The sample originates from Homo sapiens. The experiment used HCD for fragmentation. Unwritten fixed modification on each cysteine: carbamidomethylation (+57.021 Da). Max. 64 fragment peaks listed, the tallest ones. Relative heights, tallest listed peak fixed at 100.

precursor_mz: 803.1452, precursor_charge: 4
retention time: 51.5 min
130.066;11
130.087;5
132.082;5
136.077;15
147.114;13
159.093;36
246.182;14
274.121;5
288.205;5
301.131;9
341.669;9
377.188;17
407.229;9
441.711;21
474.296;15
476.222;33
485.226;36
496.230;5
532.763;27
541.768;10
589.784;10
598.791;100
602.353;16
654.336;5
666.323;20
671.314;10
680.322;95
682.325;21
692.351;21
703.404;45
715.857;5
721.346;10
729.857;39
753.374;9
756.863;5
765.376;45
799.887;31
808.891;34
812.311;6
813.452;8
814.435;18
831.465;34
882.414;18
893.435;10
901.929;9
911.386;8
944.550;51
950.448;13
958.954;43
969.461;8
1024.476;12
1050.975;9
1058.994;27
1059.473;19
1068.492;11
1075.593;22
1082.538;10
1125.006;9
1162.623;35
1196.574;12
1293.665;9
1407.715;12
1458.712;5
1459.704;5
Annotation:
| m/z | ion |
|---|---|
| 147.114 | y1 +K |
| 246.182 | y2 +V |
| 474.296 | y4 +DL |
| 602.353 | y5 +Q |
| 703.404 | y6 +T |
| 831.465 | y7 +Q |
| 944.550 | y8 +L |
| 1075.593 | y9 +M |
| 1162.623 | y10 +S |
| 1293.665 | y11 +M |
| 1407.715 | y12 +N |
| 496.230 | b4 |
| 682.325 | b6 +SV |
| 341.669 | b6(2+) |
| 753.374 | b7 +A |
| 377.188 | b7(2+) |
| 882.414 | b8 +E |
| 441.711 | b8(2+) |
| 485.226 | b9(2+) +S |
| 1082.538 | b10 +L |
| 541.768 | b10(2+) |
| 1196.574 | b11 +N |
| 598.791 | b11(2+) |
| 680.322 | b12(2+) +Y |
| 1458.712 | b13 +V |
| 729.857 | b13(2+) |
| 765.376 | b14(2+) +A |
| 808.891 | b15(2+) +S |
| 901.929 | b16(2+) +W |
| 958.954 | b17(2+) +N |
| 1024.476 | b18(2+) +M |
| 130.087 | y1-NH3 |
| 813.452 | y7-H2O |
| 814.435 | y7-NH3 |
| 407.229 | y7-H2O(2+) |
| 476.222 | b9-H2O(2+) |
| 532.763 | b10-H2O(2+) |
| 589.784 | b11-H2O(2+) |
| 671.314 | b12-H2O(2+) |
| 721.346 | b13-NH3(2+) |
| 756.863 | b14-NH3(2+) |
| 799.887 | b15-H2O(2+) |
| 950.448 | b17-NH3(2+) |
| 1058.994 | b19-H2O(2+) |
| 1059.473 | b19-NH3(2+) |
| 1125.006 | b20-NH3(2+) |
| 654.336 | a6 |
| 274.121 | int(SW) |
| 301.131 | int(WN) |
| 136.077 | imm. Y |
| 159.093 | imm. W |
| 1459.704 | b13 iso1 |
Top hit: SRDHSVAESLNYVASWNMSMLQTQDLVK
Certainty: 0.99
Also possible: n/a
Modified residues: none
Molecular formula: C137H217N39O46S2
Matched intensity: 90%
Order not shown by the fragments: S1-H4, S5-V6, D25-L26